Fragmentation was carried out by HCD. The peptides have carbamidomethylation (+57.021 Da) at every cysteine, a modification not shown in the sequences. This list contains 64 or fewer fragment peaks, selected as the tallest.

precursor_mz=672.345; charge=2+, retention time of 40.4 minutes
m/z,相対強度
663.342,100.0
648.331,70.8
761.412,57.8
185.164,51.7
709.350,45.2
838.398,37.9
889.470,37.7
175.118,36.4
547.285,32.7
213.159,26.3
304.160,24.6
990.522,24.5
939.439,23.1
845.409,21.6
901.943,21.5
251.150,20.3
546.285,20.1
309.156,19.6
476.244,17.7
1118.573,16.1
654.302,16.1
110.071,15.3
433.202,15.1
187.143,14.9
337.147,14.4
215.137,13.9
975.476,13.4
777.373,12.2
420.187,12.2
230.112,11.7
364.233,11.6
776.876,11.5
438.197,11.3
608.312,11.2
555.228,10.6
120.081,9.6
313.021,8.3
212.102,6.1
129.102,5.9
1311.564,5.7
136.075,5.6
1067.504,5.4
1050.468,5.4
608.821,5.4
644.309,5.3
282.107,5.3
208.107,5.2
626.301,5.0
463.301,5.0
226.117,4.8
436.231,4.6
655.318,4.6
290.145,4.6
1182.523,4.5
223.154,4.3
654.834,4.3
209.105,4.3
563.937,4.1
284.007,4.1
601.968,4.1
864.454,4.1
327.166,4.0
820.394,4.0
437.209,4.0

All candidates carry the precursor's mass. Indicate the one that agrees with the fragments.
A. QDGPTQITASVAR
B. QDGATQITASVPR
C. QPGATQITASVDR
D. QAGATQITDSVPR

Final answer: C, QPGATQITASVDR. The matched b and y ions number 2 for A, 2 for B, 11 for C and 2 for D.

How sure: 99%
Ion assignments:
precursor-H2O²⁺: 663.342
y6: 648.331
y7: 761.412
y8: 889.470
y1: 175.118
y5: 547.285
y9: 990.522
y4: 476.244
y11: 1118.573
internal IT-CO: 187.143
b4-NH3: 337.147
internal IT: 215.137
internal TQ: 230.112
b5-NH3: 438.197
y12²⁺: 608.312
internal TQ-H2O: 212.102
b2-H2O: 208.107
b2: 226.117
y8-H2O²⁺: 436.231
y2: 290.145
internal PGAT: 327.166
b5-H2O: 437.209